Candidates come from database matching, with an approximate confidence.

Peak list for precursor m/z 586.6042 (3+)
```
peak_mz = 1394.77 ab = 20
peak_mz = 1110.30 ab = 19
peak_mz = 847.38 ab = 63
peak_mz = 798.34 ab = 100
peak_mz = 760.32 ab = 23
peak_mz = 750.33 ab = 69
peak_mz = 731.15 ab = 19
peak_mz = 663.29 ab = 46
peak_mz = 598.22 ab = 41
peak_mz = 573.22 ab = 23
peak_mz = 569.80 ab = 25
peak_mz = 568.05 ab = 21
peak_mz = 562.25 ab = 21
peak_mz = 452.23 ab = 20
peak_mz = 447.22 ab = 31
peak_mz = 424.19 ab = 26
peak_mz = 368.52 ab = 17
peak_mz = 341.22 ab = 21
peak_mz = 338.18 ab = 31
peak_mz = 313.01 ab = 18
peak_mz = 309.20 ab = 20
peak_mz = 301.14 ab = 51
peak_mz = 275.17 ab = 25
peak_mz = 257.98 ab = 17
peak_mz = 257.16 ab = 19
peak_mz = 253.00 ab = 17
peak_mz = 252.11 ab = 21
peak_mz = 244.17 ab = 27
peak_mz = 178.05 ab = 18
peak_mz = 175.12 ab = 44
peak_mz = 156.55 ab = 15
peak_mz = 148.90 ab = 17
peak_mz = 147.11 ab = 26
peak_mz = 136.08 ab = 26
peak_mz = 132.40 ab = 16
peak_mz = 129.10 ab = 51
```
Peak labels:
147.11  y1 +K
275.17  y2 +Q
447.22  y4 +GD
562.25  y5 +D
663.29  y6 +T
750.33  y7 +S
847.38  y8 +P
424.19  y8(2+)
338.18  b3 +SLH
452.23  b4 +N
798.34  b8
129.10  y1-18
257.16  y2-18
252.11  int(HN)
573.22  int(PSTDGD)
Assignment: SLHNSGSDLPSTDGDQK
Est. probability: 99%
Error: +2.5 ppm
Intensity explained: 54%
Cleavages seen: 10 of 16
Species: Rattus norvegicus

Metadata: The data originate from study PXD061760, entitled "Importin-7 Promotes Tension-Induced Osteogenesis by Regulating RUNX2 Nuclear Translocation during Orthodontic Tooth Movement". Sample source (organism): Rattus norvegicus. The sample: material: bone marrow mesenchymal stem cells (lysate); pull-down: anti-IPO7 antibody; extract: immunoprecipitate. The enzyme used for digestion was trypsin. Data were collected on Q Exactive. These are deconvoluted peaks, so an ion of higher charge, the precursor included, can appear at its 1+ m/z.